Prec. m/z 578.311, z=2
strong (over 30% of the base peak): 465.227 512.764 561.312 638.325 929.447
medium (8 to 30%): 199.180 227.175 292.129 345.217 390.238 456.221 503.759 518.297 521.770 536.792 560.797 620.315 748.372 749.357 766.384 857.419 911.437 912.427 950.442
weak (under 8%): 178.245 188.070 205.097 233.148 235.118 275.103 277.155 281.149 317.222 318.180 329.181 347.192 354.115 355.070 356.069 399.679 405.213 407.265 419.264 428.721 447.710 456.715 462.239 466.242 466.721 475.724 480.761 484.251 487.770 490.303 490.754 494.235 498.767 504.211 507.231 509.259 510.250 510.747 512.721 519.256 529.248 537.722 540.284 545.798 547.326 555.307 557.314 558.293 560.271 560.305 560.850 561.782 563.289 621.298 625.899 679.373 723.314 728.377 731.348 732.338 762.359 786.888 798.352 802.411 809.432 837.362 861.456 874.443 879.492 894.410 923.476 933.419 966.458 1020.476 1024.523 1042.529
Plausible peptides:
  LLYQGPHNTL | 99%
Monoisotopic mass: 1154.6084 Da
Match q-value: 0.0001
Residues the ladder does not order: G5-P6
Fragment matches: 233.15 [y2]; 347.19 [y3]; 484.25 [y4]; 638.33 [y6]; 766.38 [y7]; 929.45 [y8]; 465.23 [y8++]; 1042.53 [y9]; 521.77 [y9++]; 227.18 [b2]; 390.24 [b3]; 518.30 [b4]; 809.43 [b7]; 923.48 [b8]; 462.24 [b8++]; 1024.52 [b9]; 512.76 [b9++]; 329.18 [y3-H2O]; 466.24 [y4-H2O]; 563.29 [y5-H2O]; 620.32 [y6-H2O]; 621.30 [y6-NH3]; 748.37 [y7-H2O]; 749.36 [y7-NH3]; 911.44 [y8-H2O]; 912.43 [y8-NH3]; 456.22 [y8-H2O++]; 456.72 [y8-NH3++]; 558.29 [b5-NH3]; 503.76 [b9-H2O++]; 199.18 [a2]; 490.30 [a4]; 235.12 [internal-PH]; 277.16 [internal-LY]; 292.13 [internal-YQ]; 405.21 [internal-LYQ]

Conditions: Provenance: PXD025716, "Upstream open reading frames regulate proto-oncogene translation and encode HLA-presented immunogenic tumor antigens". The sample is from Homo sapiens. Conditions of this sample: material: CD34-enriched hematopoietic progenitor cells from mobilized blood; clinical group: benign (no hematological malignancy); extract: HLA class I peptides (W6/32 immunoaffinity); method: nano-LC-MS/MS, Orbitrap Fusion Lumos, CID, positive. No protease digestion was performed before the peptides were measured. The method of fragmentation was CID.